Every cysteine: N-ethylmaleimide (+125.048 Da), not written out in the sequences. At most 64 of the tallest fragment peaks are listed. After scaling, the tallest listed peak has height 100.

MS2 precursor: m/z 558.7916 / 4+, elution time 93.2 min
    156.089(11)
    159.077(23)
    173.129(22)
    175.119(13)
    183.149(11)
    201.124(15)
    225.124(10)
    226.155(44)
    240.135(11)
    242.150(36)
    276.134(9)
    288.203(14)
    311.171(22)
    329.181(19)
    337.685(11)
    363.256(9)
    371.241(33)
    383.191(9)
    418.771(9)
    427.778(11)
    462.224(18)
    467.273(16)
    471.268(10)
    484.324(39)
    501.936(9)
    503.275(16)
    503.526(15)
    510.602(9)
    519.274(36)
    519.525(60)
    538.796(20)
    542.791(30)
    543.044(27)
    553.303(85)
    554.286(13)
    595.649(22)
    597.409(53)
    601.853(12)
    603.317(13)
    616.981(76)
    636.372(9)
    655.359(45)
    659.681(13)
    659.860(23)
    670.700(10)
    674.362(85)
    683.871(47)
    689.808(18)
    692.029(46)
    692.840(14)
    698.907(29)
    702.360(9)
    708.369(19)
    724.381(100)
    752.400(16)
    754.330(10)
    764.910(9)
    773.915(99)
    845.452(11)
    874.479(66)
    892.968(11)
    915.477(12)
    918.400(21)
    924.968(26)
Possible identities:
* SAPKPTM[Oxidation]HGPGGDEEKLLPRV | 0.99
Chemical formula: C96H158N28O31S
Calculated mass: 2231.1369 Da
Error: +0.2 ppm
Backbone bonds with an ion: 11 of 20
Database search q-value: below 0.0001
Organism: Drosophila melanogaster
Measured neutral mass: 2231.137 Da
Identified fragments:
* 159.077 = b2
* 363.256 = y6++
* 371.241 = y3
* 418.771 = y7-H2O++
* 427.778 = y7++
* 462.224 = b9++
* 484.324 = y4
* 501.936 = y14+++
* 519.274 = y19++++
* 519.525 = y19++++ iso1
* 542.791 = parent-CH4SO++++
* 543.044 = parent-CH4SO++++ iso1
* 554.286 = parent-H2O++++
* 597.409 = y5
* 616.981 = y17+++
* 655.359 = y12++
* 659.681 = y18+++
* 683.871 = y13++
* 689.808 = b14++
* 692.029 = y19+++
* 752.400 = y14++
* 754.330 = b15++
* 892.968 = y17-CH4SO++
* 924.968 = y17++

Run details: This sample is of Drosophila melanogaster origin. Conditions of this sample: strain: S2R+; material: cells; genotype: control knockdown (lacZ dsRNA). Digestion of the proteins employed trypsin. Spectra were acquired by HCD fragmentation; the instrument was Q Exactive Plus.